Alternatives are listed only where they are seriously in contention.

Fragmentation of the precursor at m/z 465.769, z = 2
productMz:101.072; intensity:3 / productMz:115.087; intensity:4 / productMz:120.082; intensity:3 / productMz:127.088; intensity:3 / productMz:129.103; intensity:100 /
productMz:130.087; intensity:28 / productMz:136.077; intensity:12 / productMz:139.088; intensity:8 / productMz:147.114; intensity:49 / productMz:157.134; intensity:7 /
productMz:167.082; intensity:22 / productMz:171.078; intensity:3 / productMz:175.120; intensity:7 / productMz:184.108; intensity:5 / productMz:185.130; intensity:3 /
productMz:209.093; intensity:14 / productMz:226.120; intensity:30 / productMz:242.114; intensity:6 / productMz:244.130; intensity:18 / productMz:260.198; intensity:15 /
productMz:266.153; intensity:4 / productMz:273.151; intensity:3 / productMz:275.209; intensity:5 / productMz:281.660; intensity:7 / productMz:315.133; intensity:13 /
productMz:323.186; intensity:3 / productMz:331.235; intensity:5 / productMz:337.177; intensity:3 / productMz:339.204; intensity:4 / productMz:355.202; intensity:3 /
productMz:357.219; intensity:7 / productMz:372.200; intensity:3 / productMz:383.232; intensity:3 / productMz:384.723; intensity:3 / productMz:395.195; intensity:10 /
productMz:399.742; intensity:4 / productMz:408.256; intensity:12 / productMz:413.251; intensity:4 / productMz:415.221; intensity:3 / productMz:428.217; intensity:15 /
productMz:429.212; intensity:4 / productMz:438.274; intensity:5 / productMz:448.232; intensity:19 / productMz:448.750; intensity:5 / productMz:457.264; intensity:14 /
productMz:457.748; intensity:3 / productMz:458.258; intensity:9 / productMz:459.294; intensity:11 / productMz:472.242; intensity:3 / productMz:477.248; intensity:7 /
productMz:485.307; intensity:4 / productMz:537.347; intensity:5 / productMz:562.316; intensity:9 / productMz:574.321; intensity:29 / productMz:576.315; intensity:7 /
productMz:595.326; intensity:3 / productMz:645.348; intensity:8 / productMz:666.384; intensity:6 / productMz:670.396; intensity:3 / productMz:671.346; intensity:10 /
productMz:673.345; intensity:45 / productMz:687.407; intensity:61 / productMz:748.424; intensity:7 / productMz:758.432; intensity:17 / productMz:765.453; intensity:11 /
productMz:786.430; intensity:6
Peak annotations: 147.114 [y1] | 260.198 [y2] | 331.235 [y3] | 459.294 [y4] | 574.321 [y5] | 687.407 [y6] | 408.256 [y7(2+)] | 244.130 [b2] | 472.242 [b4] | 129.103 [y1-H2O] | 130.087 [y1-NH3] | 399.742 [y7-NH3(2+)] | 226.120 [b2-H2O] | 339.204 [b3-H2O] | 315.133 [int. DQA] | 428.217 [int. IDQA] | 101.072 [imm. Q]
Proposed peptide: DKIDQAIK, 0.99
Mods: none
Calculated mass: 929.5182 Da
Explained intensity: 52%
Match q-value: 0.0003
Source protein: Probable transcriptional regulatory protein C3Y92_06750 (C3Y92_06750, A0A4P6HLX6)
Stretches of unproven order: none

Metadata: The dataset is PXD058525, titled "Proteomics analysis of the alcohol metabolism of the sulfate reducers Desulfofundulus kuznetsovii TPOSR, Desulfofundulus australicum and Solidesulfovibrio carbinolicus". Conditions of this sample: material: cells; genotype: wild type; treatment: electron donor: methanol; dose: 20 mM; medium: sulfate basal medium with cobalt and vitamin B12; time: mid-exponential phase. Peptides were generated by digestion with trypsin. Instrument: Orbitrap Exploris 480; fragmentation: HCD.